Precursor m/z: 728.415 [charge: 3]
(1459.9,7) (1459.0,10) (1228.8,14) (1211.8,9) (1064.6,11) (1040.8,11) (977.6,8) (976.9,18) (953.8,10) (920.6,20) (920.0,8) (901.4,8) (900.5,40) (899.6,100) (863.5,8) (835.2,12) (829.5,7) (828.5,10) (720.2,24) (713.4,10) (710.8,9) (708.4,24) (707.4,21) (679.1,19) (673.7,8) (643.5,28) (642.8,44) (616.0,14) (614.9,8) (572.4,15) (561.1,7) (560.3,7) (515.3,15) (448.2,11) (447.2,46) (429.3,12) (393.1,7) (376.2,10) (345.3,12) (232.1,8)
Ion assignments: 232.1 y2; 345.3 y3; 515.3 y5; 953.8 y9; 1040.8 y10; 642.8 y12(2+); 713.4 b5; 828.5 b6; 899.6 b7; 616.0 b10(2+); 673.7 b11(2+); 1459.0 b12; 835.2 b14(2+); 863.5 b15(2+); 920.0 b16(2+); 976.9 b17(2+); 707.4 y7-18; 708.4 y7-17; 572.4 b9(2+) or a4; 829.5 b6+i; 900.5 b7+i; 1459.9 b12+i
Likeliest peptide: [+229.1629]-ALEGLDAPFSDIPLGLLGR
Chance of being right: 99%
Mods: a TMT 6/10/11-plex tag on the N-terminus
Intensity explained: 62%
Neutral mass: 2182.223 Da
Specificity: one end was not made by the enzyme
Order taken from the database: A1-L5, P8-F9, P13-L14, G18-R19

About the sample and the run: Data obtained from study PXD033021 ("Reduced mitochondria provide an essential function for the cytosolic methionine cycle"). The sample comes from Paratrimastix pyriformis. Digestion: trypsin. Mass spectrometer: Orbitrap Fusion. Fragmentation method: CID. The fragment scans are low resolution (about ±0.5 m/z).